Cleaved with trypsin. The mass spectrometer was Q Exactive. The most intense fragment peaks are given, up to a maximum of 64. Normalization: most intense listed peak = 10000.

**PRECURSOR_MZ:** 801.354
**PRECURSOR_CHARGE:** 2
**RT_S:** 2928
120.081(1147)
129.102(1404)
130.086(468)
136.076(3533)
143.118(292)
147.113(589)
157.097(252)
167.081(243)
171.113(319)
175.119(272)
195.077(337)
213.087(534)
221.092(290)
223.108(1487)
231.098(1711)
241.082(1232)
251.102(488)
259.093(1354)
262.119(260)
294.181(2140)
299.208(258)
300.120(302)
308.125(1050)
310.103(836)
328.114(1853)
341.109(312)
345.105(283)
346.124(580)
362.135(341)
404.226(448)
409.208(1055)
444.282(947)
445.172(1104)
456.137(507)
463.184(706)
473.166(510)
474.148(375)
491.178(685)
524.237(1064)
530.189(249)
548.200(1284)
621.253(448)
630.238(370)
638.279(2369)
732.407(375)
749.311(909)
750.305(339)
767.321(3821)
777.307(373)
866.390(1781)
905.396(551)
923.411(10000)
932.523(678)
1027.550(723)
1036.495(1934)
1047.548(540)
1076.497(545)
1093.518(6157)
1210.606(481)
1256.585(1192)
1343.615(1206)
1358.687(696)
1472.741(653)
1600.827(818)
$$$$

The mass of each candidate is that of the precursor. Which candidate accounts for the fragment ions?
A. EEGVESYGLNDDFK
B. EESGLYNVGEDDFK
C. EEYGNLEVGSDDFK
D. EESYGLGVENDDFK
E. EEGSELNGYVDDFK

D, which is EESYGLGVENDDFK. The counts of b and y ions that match are 7 for A, 9 for B, 6 for C, 14 for D and 6 for E.

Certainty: secure
Identified fragments: 147.113 is y1; 294.181 is y2; 409.208 is y3; 524.237 is y4; 638.279 is y5; 767.321 is y6; 866.390 is y7; 923.411 is y8; 1036.495 is y9; 1093.518 is y10; 1256.585 is y11; 1343.615 is y12; 259.093 is b2; 346.124 is b3; 129.102 is y1-H2O; 130.086 is y1-NH3; 621.253 is y5-NH3; 749.311 is y6-H2O; 905.396 is y8-H2O; 1076.497 is y10-NH3; 241.082 is b2-H2O; 328.114 is b3-H2O; 491.178 is b4-H2O; 548.200 is b5-H2O; 231.098 is a2; 143.118 is GL-CO internal; 157.097 is GV internal; 171.113 is GL internal; 221.092 is YG internal; 223.108 is SY-CO internal; 251.102 is SY internal; 308.125 is SYG internal; 345.105 is NDD internal; 474.148 is ENDD internal; 120.081 is immonium F; 136.076 is immonium Y